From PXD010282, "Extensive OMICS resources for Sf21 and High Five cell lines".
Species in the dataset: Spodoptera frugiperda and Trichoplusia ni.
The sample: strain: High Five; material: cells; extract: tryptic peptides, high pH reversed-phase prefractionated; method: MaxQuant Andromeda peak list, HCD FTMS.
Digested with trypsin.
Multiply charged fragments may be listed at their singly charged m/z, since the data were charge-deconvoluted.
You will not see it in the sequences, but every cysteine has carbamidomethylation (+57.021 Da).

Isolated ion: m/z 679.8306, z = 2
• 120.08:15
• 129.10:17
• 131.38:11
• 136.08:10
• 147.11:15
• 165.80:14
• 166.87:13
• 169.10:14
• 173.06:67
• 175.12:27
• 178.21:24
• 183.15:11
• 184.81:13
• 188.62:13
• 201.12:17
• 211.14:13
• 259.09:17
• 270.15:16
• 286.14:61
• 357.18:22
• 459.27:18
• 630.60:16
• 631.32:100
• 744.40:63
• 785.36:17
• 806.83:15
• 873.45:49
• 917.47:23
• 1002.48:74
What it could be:
1. (+43.01)-ELAEELGDAAAAR	90%
Mods: carbamylation on the N-terminus
Molecular formula: C55H91N17O23
Bonds covered: 8 of 12
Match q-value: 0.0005
Source protein: Pre-mRNA-processing factor 39 isoform X1 (LOC113504863, A0A7E5WSK8)
Protein positions: 892-904
Protein's organism: Trichoplusia ni
Residues whose order the peaks leave open: D8-A12
Peak assignments:
173.06,b1+
175.12,y1+
259.09,int(EE)
286.14,b2+
357.18,b3+
631.32,y7+
744.40,y8+
785.36,b7+
873.45,y9+
1002.48,y10+